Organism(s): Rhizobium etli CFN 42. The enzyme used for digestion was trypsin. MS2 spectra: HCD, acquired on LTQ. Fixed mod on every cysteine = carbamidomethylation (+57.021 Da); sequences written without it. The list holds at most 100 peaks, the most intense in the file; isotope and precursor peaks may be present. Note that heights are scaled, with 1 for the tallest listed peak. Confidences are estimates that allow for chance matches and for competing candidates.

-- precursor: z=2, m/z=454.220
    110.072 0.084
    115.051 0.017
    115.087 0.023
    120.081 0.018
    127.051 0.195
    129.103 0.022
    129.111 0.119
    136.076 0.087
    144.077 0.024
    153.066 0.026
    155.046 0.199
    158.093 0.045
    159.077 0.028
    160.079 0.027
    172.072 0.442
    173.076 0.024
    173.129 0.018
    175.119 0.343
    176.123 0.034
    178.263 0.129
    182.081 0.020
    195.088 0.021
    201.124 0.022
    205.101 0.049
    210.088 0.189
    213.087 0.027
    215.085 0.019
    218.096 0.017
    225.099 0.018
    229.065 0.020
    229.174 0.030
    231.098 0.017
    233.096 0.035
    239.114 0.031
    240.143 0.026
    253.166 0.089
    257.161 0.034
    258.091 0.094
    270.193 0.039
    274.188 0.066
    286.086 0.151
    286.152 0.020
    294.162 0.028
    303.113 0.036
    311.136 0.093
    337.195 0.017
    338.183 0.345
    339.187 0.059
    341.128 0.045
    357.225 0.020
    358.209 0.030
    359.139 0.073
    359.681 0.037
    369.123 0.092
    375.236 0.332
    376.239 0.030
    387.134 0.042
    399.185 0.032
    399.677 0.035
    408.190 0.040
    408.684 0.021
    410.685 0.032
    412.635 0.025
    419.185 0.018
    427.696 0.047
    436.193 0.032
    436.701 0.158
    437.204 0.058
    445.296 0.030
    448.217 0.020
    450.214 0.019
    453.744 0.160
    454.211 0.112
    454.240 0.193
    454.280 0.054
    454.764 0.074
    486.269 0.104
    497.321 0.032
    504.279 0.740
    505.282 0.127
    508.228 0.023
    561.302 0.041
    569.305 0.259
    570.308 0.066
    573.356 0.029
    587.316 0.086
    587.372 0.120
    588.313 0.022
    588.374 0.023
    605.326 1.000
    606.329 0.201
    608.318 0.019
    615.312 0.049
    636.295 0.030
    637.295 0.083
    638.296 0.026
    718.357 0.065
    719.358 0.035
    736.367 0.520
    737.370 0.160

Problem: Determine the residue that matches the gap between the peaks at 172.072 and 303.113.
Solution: The spacing of 131.041 matches methionine (M), whose residue mass is 131.040.

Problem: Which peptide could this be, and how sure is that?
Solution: {"GNMTETVR": "almost certain"}

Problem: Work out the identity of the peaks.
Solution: 144.077 [a2], 155.046 [b2-NH3], 158.093 [y1-NH3], 172.072 [b2], 173.076 [b2 M+1], 173.129 [TV-CO internal], 175.119 [y1], 176.123 [y1 M+1], 201.124 [TV internal], 205.101 [MT-CO internal], 213.087 [TE-H2O internal], 215.085 [MT-H2O internal], 231.098 [TE internal], 233.096 [MT internal], 257.161 [y2-NH3], 274.188 [y2], 286.086 [b3-NH3], 294.162 [y5-H2O^2], 303.113 [b3], 357.225 [y3-H2O], 358.209 [y3-NH3], 359.681 [y6-H2O^2], 375.236 [y3], 376.239 [y3 M+1], 387.134 [b4-NH3], 486.269 [y4-H2O], 504.279 [y4], 505.282 [y4 M+1], 587.316 [y5-H2O], 605.326 [y5], 606.329 [y5 M+1], 718.357 [y6-H2O], 719.358 [y6-H2O M+1], 736.367 [y6], 737.370 [y6 M+1]

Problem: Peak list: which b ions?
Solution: b2 and b3.

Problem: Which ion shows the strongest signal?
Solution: m/z 605.326 is assigned as y5, that is, the last 5 residues (TETVR), charge 1+.

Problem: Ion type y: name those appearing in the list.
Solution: y1, y2, y3, y4, y5 and y6.

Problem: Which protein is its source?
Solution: Probable uracil-DNA glycosylase protein (RHE_CH02439, Q2K7H0), residues 152 to 159.